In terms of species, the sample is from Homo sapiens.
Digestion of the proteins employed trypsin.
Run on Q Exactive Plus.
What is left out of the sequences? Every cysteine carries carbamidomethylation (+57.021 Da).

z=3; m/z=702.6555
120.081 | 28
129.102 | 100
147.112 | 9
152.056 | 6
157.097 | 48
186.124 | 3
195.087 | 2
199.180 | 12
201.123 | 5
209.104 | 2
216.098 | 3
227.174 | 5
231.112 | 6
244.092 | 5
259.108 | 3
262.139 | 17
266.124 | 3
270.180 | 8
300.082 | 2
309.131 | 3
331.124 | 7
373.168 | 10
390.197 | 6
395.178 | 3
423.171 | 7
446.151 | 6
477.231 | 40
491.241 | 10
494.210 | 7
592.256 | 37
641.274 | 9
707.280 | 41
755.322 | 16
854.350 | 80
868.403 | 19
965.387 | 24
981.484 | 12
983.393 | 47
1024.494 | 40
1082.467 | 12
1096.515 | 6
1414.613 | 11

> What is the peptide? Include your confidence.
(+43.01)-ILNNGHAFNVEFDDSQDK
Certainty: 0.85

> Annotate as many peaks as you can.
120.08,immonium F
129.10,a1+
147.11,y1+
157.10,b1+
195.09,int. GH
209.10,int. HA
216.10,int. SQ
244.09,int. QD
262.14,y2+
266.12,int. GHA
270.18,b2+
309.13,int. NGH
331.12,int. DSQ
373.17,y3-NH3+
390.20,y3+
423.17,int. NNGH
446.15,int. DDSQ
477.23,y4+
592.26,y5+
707.28,y6+
854.35,y7+
965.39,y8-H2O+
983.39,y8+
1024.49,b9+
1082.47,y9+
1414.61,y12+

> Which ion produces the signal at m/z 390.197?
The m/z 390.197 peak is y3+, meaning the last 3 residues (QDK), charge 1+.

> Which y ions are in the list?
y1, y2, y3, y4, y5, y6, y7, y8, y9 and y12.

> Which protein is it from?
Carbonic anhydrase 2 (CA2, P00918), residues 59 to 76.